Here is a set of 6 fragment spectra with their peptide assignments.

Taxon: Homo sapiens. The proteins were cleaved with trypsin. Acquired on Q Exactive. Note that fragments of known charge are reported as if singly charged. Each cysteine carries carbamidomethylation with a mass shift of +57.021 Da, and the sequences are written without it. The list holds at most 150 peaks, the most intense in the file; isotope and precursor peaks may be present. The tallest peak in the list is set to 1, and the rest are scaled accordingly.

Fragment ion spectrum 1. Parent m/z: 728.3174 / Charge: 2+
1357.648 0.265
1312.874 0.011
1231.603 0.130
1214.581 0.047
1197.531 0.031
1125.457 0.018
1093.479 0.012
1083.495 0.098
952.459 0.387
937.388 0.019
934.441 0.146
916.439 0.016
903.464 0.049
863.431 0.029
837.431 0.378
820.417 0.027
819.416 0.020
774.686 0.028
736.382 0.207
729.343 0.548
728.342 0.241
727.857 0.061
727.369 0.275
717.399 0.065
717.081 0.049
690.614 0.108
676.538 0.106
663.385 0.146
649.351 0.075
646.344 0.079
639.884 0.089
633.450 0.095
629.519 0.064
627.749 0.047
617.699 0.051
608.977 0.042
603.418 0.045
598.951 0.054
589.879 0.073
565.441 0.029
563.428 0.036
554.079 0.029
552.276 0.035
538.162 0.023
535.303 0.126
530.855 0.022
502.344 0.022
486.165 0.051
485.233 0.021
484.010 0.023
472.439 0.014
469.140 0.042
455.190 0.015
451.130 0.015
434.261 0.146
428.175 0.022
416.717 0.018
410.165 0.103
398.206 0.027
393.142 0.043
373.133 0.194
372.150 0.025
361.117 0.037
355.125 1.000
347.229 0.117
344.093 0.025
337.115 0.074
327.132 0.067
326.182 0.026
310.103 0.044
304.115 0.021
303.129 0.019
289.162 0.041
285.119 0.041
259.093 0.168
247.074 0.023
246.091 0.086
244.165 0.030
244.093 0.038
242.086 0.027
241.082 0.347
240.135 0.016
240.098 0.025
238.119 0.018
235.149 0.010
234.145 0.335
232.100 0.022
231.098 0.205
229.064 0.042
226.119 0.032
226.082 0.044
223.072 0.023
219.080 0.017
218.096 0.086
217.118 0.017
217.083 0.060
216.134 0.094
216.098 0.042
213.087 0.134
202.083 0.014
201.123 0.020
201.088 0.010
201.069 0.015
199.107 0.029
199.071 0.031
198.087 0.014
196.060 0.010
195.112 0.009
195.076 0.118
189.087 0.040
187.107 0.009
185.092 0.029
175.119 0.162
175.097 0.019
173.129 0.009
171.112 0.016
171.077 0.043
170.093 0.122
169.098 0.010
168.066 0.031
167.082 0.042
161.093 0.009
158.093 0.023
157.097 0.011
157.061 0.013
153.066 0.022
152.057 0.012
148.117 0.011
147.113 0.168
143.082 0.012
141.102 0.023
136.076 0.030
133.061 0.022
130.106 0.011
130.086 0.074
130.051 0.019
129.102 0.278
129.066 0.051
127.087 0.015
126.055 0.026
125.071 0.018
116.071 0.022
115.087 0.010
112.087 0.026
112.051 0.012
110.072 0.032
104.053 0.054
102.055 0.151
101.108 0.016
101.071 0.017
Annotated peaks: 101.108 K immonium, 102.055 a1, 104.053 M immonium, 129.102 y1-H2O, 130.086 y1-NH3, 130.106 y1-H2O iso1, 147.113 y1, 148.117 y1 iso1, 161.093 internal-TS-CO, 171.077 internal-TS-H2O, 173.129 internal-SI-CO, 189.087 internal-TS, 198.087 internal-NT-H2O, 199.071 internal-DT-H2O, 201.123 internal-SI, 202.083 internal-SN, 216.098 internal-NT, 216.134 y2-H2O, 217.083 internal-DT, 217.118 y2-NH3, 218.096 internal-NM-CO, 219.080 internal-MD-CO, 226.082 internal-EN-H2O, 231.098 a2, 232.100 a2 iso1, 234.145 y2, 235.149 y2 iso1, 241.082 b2-H2O, 242.086 b2-H2O iso1, 244.093 internal-EN, 246.091 internal-NM, 247.074 internal-MD, 259.093 b2, 285.119 internal-TSN-H2O, 303.129 internal-TSN, 304.115 internal-DTS, 347.229 y3, 355.125 b3-H2O, 361.117 internal-NMD, 373.133 b3, 434.261 y4, 486.165 b4-H2O, 535.303 y5, 649.351 y6, 736.382 y7, 819.416 y8-H2O, 837.431 y8, 934.441 y9-H2O, 952.459 y9, 1083.495 y10, 1197.531 y11
Call: EENMDTSNTSISK
Match confidence: 99%
Next best: none found

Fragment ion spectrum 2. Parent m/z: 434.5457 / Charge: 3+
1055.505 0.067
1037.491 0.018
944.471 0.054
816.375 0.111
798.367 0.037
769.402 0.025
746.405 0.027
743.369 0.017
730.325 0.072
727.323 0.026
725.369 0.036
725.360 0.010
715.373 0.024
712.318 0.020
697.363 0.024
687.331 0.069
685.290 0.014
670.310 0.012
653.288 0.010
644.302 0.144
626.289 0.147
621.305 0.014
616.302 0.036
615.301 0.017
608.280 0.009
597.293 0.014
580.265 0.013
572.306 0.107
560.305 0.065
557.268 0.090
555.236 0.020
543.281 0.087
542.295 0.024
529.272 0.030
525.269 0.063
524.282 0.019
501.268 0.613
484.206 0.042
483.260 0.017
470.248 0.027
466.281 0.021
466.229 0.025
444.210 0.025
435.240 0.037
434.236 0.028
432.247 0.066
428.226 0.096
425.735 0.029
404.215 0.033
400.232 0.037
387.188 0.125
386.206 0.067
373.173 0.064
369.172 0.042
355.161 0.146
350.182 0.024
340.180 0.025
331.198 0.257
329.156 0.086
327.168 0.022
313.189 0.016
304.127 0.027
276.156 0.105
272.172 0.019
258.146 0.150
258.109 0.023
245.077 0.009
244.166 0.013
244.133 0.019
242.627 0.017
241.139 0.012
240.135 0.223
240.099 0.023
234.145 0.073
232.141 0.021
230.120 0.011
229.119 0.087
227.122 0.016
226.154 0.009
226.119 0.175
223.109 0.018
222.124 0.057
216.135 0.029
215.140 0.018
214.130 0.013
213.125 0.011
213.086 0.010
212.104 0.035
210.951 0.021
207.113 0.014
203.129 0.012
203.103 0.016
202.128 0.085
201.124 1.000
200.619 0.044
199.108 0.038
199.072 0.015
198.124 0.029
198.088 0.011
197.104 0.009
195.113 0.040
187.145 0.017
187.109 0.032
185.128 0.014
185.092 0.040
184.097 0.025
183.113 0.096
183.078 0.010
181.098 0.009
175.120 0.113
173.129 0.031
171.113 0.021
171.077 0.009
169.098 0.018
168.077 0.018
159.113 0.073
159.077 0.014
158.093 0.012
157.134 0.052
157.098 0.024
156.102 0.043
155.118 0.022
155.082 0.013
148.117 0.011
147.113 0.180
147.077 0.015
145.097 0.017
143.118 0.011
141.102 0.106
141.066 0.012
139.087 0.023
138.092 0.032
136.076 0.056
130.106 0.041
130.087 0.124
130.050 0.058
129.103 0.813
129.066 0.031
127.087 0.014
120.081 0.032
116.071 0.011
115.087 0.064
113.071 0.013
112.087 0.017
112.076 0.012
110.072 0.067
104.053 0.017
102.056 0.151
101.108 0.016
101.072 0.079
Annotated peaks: 101.072 Q immonium, 101.108 K immonium, 102.056 E immonium, 129.103 y1-H2O, 130.087 y1-NH3, 130.106 y1-H2O iso1, 147.113 y1, 148.117 y1 iso1, 201.124 a2, 202.128 a2 iso1, 203.129 a2 iso2, 229.119 b2, 230.120 b2 iso1, 242.627 y4-NH3(2+), 258.146 y2-H2O, 276.156 y2, 355.161 internal-PQE, 373.173 internal-KED, 386.206 y3-H2O, 387.188 y3-NH3, 404.215 y3, 444.210 internal-KEDA, 483.260 y4-H2O, 501.268 y4, 572.306 y5, 597.293 b5-H2O, 615.301 b5, 670.310 y6-NH3, 687.331 y6, 712.318 b6-H2O, 730.325 b6, 798.367 y7-H2O, 816.375 y7, 944.471 y8, 1055.505 y9-H2O
Call: DLEKEDAPQEK
Match confidence: 99%
Next best: none found

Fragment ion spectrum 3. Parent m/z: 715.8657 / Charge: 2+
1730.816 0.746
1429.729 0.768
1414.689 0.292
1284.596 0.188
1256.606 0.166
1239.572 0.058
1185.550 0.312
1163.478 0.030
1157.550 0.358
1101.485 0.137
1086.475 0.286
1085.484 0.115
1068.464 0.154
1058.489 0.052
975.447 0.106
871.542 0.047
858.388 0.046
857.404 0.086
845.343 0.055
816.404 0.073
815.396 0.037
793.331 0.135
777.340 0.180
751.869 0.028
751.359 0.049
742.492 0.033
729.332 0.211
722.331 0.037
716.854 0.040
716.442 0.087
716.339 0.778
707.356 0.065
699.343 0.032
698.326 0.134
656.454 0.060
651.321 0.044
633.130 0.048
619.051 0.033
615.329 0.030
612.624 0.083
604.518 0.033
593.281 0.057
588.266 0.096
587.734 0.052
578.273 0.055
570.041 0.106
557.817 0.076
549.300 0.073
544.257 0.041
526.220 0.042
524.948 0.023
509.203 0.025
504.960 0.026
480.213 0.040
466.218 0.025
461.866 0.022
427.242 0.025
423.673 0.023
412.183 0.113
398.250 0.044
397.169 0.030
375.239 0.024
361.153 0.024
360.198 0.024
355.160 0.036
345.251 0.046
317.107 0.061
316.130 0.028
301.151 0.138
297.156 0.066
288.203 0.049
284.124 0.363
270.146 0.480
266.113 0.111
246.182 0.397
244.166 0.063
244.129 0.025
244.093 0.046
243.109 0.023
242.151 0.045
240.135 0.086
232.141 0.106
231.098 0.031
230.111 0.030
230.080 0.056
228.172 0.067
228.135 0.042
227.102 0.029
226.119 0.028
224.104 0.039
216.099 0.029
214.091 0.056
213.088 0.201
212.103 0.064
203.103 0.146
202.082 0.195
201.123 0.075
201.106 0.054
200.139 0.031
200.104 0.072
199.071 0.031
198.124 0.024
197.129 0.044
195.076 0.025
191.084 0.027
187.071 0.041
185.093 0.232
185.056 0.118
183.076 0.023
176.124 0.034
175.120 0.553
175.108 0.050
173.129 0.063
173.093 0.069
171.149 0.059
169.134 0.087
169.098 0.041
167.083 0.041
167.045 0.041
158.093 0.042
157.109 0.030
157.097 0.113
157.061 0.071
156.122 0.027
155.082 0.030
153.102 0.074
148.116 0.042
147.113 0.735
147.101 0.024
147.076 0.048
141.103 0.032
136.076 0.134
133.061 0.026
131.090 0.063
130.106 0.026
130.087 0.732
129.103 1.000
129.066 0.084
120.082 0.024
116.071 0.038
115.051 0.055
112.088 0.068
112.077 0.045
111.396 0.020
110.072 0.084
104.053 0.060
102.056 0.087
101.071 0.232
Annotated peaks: 101.071 Q immonium, 102.056 E immonium, 112.088 R-NH3 immonium, 129.103 y1-H2O, 130.087 y1-NH3, 130.106 y1-H2O iso1, 131.090 y1-NH3 iso1, 147.113 y1, 148.116 y1 iso1, 185.056 b2-NH3, 202.082 b2, 228.172 y2-H2O, 246.182 y2, 317.107 b3, 345.251 y3, 398.250 internal-RLQ, 549.300 y9-NH3(2+), 557.817 y9(2+), 593.281 b10(2+), 615.329 y10(2+), 707.356 parent-NH3(2+), 742.492 y6, 845.343 b7, 871.542 y7, 1058.489 a9, 1068.464 b9-H2O, 1086.475 b9, 1157.550 a10, 1185.550 b10, 1284.596 b11
Call: SNDNEERLQVVK
Match confidence: 99%
Next best: none found

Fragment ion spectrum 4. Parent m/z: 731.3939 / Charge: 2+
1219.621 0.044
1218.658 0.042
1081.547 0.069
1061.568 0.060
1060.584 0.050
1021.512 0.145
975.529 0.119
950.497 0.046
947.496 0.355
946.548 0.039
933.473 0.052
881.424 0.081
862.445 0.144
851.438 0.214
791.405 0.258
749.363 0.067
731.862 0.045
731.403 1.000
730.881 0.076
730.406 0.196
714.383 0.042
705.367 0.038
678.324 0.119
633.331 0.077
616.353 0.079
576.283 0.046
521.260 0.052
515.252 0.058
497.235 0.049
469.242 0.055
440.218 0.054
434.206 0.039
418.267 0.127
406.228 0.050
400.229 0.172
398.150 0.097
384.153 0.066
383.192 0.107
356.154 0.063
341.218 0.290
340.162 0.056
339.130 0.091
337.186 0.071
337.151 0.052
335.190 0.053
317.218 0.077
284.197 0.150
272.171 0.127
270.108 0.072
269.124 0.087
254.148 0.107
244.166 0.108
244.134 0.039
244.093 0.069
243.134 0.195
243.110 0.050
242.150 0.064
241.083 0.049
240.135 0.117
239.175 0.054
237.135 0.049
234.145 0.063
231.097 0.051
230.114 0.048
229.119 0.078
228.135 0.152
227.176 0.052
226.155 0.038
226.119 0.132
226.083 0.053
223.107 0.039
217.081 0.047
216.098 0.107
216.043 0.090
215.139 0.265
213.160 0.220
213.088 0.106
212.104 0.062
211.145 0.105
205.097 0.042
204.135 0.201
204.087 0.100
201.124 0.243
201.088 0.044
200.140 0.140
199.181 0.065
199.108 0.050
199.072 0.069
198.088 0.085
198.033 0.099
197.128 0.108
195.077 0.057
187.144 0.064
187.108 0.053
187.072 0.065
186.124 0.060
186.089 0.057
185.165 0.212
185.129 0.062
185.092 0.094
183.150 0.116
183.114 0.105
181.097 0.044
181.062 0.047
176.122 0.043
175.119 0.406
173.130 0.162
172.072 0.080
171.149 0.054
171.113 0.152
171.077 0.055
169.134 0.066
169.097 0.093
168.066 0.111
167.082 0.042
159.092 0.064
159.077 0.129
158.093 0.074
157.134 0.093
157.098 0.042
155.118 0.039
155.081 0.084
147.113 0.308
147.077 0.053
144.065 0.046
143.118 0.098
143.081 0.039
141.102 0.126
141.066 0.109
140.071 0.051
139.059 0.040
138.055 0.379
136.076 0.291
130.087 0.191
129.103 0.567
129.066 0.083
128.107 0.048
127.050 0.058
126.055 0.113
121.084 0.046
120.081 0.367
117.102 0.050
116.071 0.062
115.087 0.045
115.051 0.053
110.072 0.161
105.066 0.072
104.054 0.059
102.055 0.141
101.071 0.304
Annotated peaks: 101.071 Q immonium, 102.055 E immonium, 129.103 y1-H2O, 130.087 y1-NH3, 141.066 b2-H2O, 147.113 y1, 159.077 b2, 234.145 y2, 269.124 b3-H2O, 270.108 b3-NH3, 335.190 y3, 356.154 b4-H2O, 406.228 y4, 469.242 b5-H2O, 521.260 y5, 749.363 y7, 862.445 y8, 975.529 y9
Call: GTQSLLLEVDATSK
Match confidence: 90%
Next best: none found

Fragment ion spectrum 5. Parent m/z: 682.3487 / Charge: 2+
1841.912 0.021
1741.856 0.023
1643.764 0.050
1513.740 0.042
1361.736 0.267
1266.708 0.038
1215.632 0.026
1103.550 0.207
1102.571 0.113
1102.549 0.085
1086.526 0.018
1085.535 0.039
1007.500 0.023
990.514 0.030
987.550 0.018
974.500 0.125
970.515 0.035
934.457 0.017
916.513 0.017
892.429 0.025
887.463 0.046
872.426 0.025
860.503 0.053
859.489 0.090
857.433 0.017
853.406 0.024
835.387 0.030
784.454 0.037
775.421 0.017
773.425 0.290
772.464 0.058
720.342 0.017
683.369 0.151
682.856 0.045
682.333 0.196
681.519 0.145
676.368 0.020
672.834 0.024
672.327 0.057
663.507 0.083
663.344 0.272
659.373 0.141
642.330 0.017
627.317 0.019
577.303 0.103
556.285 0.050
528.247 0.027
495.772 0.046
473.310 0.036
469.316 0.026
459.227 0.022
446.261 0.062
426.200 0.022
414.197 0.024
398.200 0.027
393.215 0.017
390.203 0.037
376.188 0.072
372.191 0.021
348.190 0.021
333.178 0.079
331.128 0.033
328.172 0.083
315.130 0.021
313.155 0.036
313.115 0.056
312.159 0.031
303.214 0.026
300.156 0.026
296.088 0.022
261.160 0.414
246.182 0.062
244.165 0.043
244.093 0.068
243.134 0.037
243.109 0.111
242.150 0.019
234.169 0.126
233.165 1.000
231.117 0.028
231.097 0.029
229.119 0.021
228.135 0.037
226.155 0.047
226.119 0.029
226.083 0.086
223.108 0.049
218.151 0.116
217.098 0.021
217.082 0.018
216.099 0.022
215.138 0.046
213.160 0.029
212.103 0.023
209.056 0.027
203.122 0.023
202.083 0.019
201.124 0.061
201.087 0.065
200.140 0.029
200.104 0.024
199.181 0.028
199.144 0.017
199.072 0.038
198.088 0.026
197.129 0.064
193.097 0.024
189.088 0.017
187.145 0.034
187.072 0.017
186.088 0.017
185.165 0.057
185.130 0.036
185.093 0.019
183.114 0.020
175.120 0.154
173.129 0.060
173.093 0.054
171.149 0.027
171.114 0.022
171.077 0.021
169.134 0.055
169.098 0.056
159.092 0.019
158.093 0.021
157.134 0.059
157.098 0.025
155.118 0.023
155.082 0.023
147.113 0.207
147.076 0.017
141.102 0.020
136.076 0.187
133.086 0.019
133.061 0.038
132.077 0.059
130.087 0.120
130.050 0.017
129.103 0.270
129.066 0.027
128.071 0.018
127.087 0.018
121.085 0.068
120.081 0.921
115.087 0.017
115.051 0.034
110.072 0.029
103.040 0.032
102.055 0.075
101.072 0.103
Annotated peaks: 102.055 E immonium, 120.081 F immonium, 121.085 F immonium iso1, 129.103 y1-H2O, 130.087 y1-NH3, 147.113 y1, 169.134 internal-PV-CO, 187.072 internal-DA, 189.088 internal-ES-CO, 197.129 internal-PV, 199.072 internal-ES-H2O, 200.140 y2-H2O, 201.124 y2-NH3, 202.083 internal-SN, 203.122 internal-VM-CO, 212.103 internal-NP, 215.138 internal-LE-CO, 217.082 internal-ES, 218.151 y2, 229.119 internal-ID, 231.117 internal-VM, 233.165 a2, 234.169 a2 iso1, 243.134 internal-LE, 261.160 b2, 300.156 internal-IDA, 313.115 internal-ESN-H2O, 328.172 internal-PVM, 331.128 internal-ESN, 333.178 y3, 372.191 b3-H2O, 390.203 b3, 446.261 y4, 459.227 b4-H2O, 556.285 internal-PVMID, 577.303 y5, 627.317 internal-PVMIDA, 676.368 y6, 773.425 y7, 887.463 y8, 974.500 y9, 1085.535 y10-H2O, 1103.550 y10
Call: FLESNPVMIDAK
Match confidence: 99%
Next best: none found

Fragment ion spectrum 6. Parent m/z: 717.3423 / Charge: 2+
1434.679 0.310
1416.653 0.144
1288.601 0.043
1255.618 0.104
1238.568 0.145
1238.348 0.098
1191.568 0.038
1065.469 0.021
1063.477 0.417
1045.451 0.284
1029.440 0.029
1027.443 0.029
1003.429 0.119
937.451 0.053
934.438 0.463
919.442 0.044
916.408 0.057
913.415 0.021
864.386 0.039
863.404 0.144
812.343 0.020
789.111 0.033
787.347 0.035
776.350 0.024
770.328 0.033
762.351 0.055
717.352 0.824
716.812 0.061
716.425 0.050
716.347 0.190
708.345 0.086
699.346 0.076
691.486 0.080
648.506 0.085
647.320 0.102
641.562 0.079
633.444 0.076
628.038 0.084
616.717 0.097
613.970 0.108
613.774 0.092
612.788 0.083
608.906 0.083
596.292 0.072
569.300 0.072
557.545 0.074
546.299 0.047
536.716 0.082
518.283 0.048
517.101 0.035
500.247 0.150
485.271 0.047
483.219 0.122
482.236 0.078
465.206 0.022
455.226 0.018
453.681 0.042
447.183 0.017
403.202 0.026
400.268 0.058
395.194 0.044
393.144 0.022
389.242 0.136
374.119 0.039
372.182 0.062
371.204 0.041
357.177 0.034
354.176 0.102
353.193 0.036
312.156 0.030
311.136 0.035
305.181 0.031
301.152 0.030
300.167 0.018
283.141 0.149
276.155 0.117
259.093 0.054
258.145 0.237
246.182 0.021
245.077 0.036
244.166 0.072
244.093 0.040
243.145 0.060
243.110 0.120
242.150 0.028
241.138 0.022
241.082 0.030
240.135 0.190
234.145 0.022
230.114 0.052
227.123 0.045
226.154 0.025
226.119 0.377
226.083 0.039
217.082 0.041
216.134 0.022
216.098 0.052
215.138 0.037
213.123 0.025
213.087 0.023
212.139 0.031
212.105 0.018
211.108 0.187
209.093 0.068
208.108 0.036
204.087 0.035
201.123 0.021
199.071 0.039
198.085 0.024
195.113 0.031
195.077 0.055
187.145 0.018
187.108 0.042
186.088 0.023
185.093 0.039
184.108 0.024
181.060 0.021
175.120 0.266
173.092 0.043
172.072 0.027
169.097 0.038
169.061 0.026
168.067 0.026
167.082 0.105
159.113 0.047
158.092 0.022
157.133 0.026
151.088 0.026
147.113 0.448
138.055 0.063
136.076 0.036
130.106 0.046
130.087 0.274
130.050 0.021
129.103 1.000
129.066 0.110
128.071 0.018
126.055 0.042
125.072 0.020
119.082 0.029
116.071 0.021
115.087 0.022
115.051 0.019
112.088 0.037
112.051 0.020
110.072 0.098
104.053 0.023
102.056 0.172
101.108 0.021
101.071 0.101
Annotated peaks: 101.071 a2, 101.108 K immonium, 102.056 E immonium, 129.066 b2, 129.103 y1-H2O, 130.087 y1-NH3, 130.106 y1-H2O iso1, 147.113 y1, 226.083 b3-NH3, 243.110 b3, 258.145 y2-H2O, 276.155 y2, 300.167 internal-GNK, 353.193 b4-H2O, 354.176 b4-NH3, 371.204 b4, 374.119 internal-DEE, 389.242 y3, 482.236 b5-H2O, 483.219 b5-NH3, 500.247 b5, 518.283 y4, 596.292 y10(2+), 647.320 y5, 708.345 parent-H2O(2+), 762.351 y6, 770.328 b8-NH3, 787.347 b8, 863.404 y7, 916.408 b9, 934.438 y8, 1027.443 b10-H2O, 1045.451 b10, 1063.477 y9, 1191.568 y10, 1288.601 y11-NH3
Call: AGNKEATDEELEK
Match confidence: 99%
Next best: none found